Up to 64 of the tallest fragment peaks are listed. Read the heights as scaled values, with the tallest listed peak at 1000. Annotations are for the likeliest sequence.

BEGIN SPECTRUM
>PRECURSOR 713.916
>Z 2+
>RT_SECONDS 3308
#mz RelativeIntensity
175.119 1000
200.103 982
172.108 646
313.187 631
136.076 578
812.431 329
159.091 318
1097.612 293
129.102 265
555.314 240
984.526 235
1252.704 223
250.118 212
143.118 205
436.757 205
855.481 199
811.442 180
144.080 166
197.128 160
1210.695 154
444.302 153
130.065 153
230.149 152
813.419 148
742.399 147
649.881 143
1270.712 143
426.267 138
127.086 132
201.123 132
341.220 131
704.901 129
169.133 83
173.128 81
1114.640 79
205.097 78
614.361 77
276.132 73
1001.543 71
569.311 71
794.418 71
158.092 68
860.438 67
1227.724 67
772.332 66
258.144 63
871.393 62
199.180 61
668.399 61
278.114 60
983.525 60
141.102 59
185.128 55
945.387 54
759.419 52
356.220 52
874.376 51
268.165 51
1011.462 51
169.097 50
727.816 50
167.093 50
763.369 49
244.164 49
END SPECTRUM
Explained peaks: y(1)-17 (158.092) | immonium W (159.091) | a(2) (172.108) | y(1) (175.119) | int. AL (185.128) | b(2) (200.103) | b(3) (313.187) | int. LLE (356.220) | b(4) (426.267) | y(6)^2+ (436.757) | y(3) (444.302) | b(5) (555.314) | y(9)^2+ (614.361) | y(10)^2+ (649.881) | b(6) (668.399) | parent-18^2+ (704.901) | y(5)-17 (742.399) | y(5) (759.419) | y(6)-17 (855.481) | b(8) (983.525) | y(7)-17 (984.526) | y(7) (1001.543) | y(8)-17 (1097.612) | y(8) (1114.640) | y(9)-17 (1210.695) | y(9) (1227.724) | b(10) (1252.704)
Top hit: [Carbamidomethyl]-AALLELWELRR
Match confidence: 90%
Mods: carbamidomethylation on the N-terminus
Chemical formula: C65H107N19O17
Calculated mass: 1425.8092 Da
Share of listed intensity explained: 59%
Cleavages seen: 8 of 10
Taxon: Homo sapiens
Neutral mass: 1425.817 Da

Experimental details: Sample from Homo sapiens. Experimental condition: material: lens fiber cells; extract: urea-insoluble fraction; lens region: outer nucleus. For digestion, trypsin was used. The peptide ions were fragmented by HCD; the mass spectrometer was Q Exactive.